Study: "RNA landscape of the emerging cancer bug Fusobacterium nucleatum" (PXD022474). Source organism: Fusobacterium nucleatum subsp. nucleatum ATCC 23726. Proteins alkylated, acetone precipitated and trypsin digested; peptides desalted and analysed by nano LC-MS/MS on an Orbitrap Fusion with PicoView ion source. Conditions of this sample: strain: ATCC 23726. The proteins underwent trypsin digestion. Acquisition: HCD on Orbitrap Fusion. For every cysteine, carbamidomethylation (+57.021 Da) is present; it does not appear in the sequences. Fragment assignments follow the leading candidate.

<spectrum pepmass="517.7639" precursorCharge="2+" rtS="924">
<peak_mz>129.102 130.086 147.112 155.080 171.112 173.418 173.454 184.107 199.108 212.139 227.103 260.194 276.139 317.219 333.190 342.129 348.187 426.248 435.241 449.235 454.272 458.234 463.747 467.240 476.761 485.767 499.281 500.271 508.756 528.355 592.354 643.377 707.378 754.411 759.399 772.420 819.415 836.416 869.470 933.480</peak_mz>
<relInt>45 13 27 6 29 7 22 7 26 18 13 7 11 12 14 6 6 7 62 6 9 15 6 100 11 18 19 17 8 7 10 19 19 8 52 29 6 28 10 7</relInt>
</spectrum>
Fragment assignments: y8++ 467.24, y8-CH4SO++ 435.24, y1-H2O+ 129.10, y7-CH4SO+ 772.42, a2+ 171.11, y7+ 836.42, y1+ 147.11, b2+ 199.11, y6+ 707.38, y6-CH4SO+ 643.38, precursor-CH4SO++ 485.77, y8-H2O++ 458.23, y1-NH3+ 130.09, PE internal 227.10, y3+ 317.22, M(ox)K internal 276.14, y5+ 592.35, y8-CH4SO+ 869.47, precursor-H2O++ 508.76, y8+ 933.48, y2+ 260.19, y5-CH4SO+ 528.36, PED internal 342.13
Putative peptide: TPEDM(ox)KGLK
Certainty: near certain
Could also be: -
Chemical formula: C43H75N11O16S
Calculated monoisotopic mass: 1033.5114 Da
Error: +1.8 ppm
Bond coverage: 7 of 8
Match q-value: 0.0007
Source protein: Bacterial extracellular solute-binding protein, family 7 (HMPREF0397_0438, D5RB53)
Location: 172-180
Taxon: Fusobacterium nucleatum
Measured neutral mass: 1033.513 Da